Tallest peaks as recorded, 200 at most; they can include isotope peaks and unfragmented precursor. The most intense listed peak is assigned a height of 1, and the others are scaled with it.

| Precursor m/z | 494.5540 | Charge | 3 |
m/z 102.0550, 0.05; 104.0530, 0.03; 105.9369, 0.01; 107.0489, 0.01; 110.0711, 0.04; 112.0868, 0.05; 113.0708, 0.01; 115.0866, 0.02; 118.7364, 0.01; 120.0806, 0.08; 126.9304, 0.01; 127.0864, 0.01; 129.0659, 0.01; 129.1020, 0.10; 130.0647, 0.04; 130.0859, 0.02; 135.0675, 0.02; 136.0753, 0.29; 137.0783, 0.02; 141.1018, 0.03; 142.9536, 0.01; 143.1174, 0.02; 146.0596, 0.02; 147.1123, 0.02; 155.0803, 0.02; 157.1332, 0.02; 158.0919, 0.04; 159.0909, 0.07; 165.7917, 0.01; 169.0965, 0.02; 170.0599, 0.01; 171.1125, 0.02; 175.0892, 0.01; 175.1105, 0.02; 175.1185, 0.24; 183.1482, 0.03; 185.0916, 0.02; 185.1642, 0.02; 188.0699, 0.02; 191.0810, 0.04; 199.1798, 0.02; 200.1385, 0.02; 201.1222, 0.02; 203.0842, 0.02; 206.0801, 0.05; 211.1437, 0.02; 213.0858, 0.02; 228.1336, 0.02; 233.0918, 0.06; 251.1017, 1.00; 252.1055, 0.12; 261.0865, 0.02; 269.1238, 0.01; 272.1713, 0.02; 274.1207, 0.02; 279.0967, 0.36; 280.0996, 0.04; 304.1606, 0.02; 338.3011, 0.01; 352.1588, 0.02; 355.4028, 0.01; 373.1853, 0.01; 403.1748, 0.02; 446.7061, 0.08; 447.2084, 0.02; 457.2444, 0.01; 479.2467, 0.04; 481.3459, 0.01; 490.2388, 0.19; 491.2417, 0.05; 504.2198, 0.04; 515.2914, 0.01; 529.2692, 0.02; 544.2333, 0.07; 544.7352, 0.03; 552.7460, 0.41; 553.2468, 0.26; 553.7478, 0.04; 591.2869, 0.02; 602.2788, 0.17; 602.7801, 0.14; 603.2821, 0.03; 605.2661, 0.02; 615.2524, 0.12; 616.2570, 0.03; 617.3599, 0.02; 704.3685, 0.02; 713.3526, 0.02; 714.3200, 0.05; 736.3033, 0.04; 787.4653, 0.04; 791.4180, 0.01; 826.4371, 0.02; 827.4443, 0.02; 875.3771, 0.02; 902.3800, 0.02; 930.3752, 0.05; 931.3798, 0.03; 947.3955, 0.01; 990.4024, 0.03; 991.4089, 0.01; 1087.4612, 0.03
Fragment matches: 102.0550 E immonium, 104.0530 M immonium, 112.0868 R-NH3 immonium, 136.0753 Y immonium, 137.0783 Y immonium 13C, 158.0919 y1-NH3, 159.0909 W immonium, 175.1185 y1, 185.0916 internal PD-CO, 213.0858 internal PD, 251.1017 a2, 252.1055 a2 13C, 261.0865 b2-H2O, 279.0967 b2, 280.0996 b2 13C, 304.1606 y2, 403.1748 internal DRM, 446.7061 y6²⁺, 447.2084 y6²⁺ 13C, 490.2388 y3, 491.2417 y3 13C, 504.2198 y7²⁺, 544.2333 y8-NH3²⁺, 544.7352 y8-NH3²⁺ 13C, 552.7460 y8²⁺, 553.2468 y8²⁺ 13C, 553.7478 y8²⁺ 13C2, 602.2788 y9²⁺, 602.7801 y9²⁺ 13C, 603.2821 y9²⁺ 13C2, 605.2661 y4, 615.2524 internal PDRMD, 616.2570 internal PDRMD 13C, 736.3033 y5, 875.3771 y6-NH3, 990.4024 y7-NH3, 991.4089 y7-NH3 13C, 1087.4612 y8-NH3
Putative peptide: DYVPDRMDWER
Probability correct: 99%
Modifications: none
Theoretical neutral mass: 1480.6405 Da
Precursor error: -0.2 ppm
From protein: YLP motif-containing protein 1 (YLPM1, P49750)
Organism: Homo sapiens

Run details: The origin of the sample is Homo sapiens. The peptides result from digestion with trypsin. Spectra were acquired by HCD fragmentation; the instrument was LTQ Orbitrap Velos.